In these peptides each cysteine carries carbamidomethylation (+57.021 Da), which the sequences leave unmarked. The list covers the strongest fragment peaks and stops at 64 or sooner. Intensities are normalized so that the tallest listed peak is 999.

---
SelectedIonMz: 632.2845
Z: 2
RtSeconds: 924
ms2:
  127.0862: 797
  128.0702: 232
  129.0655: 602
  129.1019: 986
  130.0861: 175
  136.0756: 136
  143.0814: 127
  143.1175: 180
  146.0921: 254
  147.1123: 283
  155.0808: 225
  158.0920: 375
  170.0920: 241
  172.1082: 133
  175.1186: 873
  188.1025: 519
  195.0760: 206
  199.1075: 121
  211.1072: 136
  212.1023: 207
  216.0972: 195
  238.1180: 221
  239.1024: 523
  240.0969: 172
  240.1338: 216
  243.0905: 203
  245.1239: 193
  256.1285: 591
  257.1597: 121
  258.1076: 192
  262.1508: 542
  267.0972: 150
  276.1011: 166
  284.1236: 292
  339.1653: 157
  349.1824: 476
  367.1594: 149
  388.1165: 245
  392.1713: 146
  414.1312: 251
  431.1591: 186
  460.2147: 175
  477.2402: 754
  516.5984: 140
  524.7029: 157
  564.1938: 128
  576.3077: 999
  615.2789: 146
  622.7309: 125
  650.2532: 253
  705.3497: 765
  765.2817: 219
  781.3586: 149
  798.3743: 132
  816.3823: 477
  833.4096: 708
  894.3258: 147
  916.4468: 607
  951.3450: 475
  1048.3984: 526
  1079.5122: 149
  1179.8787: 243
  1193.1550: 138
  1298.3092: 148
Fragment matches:
* 175.1186 = y1
* 262.1508 = y2
* 349.1824 = y3
* 477.2402 = y4
* 576.3077 = y5
* 705.3497 = y6
* 833.4096 = y7
* 155.0808 = b1
* 284.1236 = b2
* 431.1591 = b3
* 158.0920 = y1-NH3
* 245.1239 = y2-NH3
* 460.2147 = y4-NH3
* 816.3823 = y7-NH3
* 916.4468 = y8-CH4SO
* 267.0972 = b2-NH3
* 367.1594 = b3-CH4SO
* 414.1312 = b3-NH3
* 127.0862 = a1
* 256.1285 = a2
* 188.1025 = int(QS-CO)
* 216.0972 = int(QS)
* 240.0969 = int(QE-H2O)
* 258.1076 = int(QE)
* 276.1011 = int(M(+15.99)Q)
Match: (+26.02)-QEM(+15.99)QEVQSSR
Confidence in the match: highly likely, 90%
Other candidates: -
Modified residues: an acetaldehyde adduct on the N-terminus and oxidation on M3
Theoretical neutral mass: 1262.5561 Da
Precursor error: -1.3 ppm
Intensity explained: 54%
Bond coverage: 9 of 9
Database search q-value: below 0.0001
From protein: Heterogeneous nuclear ribonucleoproteins A2/B1 (HNRNPA2B1, P22626)
Order taken from the database: none

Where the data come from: Organism of origin: Homo sapiens. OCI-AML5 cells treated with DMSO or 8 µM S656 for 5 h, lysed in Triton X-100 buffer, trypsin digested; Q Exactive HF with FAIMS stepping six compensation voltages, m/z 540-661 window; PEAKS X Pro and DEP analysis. Experimental condition: strain: OCI-AML5; material: cells. Protein cleavage by trypsin. Peptides were fragmented with HCD and the spectra were recorded on Q Exactive HF.